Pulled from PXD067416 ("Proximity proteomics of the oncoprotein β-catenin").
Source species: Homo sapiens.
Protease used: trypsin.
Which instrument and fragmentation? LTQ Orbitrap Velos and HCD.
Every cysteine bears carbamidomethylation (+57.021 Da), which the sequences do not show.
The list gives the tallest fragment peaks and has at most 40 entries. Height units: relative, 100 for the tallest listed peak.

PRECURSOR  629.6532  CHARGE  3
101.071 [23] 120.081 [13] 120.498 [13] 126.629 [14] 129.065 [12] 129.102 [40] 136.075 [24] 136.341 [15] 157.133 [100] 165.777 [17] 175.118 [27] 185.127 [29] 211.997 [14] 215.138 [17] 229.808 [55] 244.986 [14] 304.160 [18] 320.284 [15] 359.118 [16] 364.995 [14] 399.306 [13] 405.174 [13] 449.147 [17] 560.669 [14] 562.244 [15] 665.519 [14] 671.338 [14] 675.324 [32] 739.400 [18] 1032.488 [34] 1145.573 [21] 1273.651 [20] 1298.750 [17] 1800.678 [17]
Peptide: ALDENAKLTQQLEEER
Chance of being right: 99%
Close rivals: none found
Mods: none; Elemental formula: C78H131N23O31; Error: -0.2 ppm; Cleavages seen: 7 of 15; Protein's organism: Homo sapiens; Neutral mass: 1885.938 Da
Interpreted peaks:
* 157.133 = a2
* 1032.488 = y8
* 675.324 = y5
* 185.127 = b2
* 175.118 = y1
* 101.071 = Imm-Q
* 1145.573 = y9
* 304.160 = y2
* 359.118 = DEN internal
* 562.244 = y4